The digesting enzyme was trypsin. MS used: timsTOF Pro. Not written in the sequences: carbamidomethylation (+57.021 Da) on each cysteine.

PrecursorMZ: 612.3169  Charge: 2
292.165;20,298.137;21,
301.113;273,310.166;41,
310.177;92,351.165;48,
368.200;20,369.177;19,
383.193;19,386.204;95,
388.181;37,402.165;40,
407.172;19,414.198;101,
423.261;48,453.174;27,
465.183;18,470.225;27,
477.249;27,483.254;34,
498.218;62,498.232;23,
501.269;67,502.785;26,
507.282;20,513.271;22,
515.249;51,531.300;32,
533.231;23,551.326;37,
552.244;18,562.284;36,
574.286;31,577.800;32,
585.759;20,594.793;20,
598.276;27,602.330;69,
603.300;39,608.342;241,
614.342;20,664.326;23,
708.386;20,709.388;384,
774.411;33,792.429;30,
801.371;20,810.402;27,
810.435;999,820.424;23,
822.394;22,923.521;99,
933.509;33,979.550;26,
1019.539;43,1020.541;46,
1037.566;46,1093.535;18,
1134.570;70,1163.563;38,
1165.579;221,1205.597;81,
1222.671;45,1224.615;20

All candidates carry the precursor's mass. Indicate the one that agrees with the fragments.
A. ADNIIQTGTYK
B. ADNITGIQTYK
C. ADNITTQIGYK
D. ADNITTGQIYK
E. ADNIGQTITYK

ADNITTGQIYK, choice D. b and y ions matched: 6 for A, 8 for B, 9 for C, 12 for D and 6 for E.

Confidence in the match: high
Explained peaks:
mz,ion
292.165,y(2)-18
301.113,b(3)
310.177,y(2)
386.204,a(4)
388.181,int. TTGQ
414.198,b(4)
423.261,y(3)
498.218,b(5)-17
515.249,b(5)
551.326,y(4)
598.276,b(6)-18
608.342,y(5)
709.388,y(6)
792.429,y(7)-18
801.371,b(8)
810.435,y(7)
923.521,y(8)
1020.541,y(9)-17
1037.566,y(9)
1134.570,y(10)-18